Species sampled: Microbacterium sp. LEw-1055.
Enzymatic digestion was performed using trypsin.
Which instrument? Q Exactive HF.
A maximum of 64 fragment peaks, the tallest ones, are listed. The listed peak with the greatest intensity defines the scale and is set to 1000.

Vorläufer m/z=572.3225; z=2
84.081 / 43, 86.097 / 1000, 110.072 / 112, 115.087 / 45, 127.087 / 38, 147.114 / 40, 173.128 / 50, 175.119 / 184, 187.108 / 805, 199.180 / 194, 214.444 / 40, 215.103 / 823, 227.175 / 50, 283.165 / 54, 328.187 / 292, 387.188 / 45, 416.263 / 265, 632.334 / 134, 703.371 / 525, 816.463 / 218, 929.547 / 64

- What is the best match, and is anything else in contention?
    DVLIATDVAAR - almost certain, 99%

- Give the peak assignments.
  imm. L/I	86.097
y1	175.119
a2	187.108
internal-LI-CO	199.180
b2	215.103
internal-LI	227.175
b3	328.187
internal-ATDV	387.188
y4	416.263
y6	632.334
y7	703.371
y8	816.463
y9	929.547

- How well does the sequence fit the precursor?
  The calculated m/z equals 572.3220; accordingly, the error equals +0.8 ppm.

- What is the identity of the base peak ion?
  The peak at m/z 86.097 is assigned to imm. L/I, which represents the immonium ion of leucine or isoleucine.

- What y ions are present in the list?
  y1, y4, y6, y7, y8 and y9.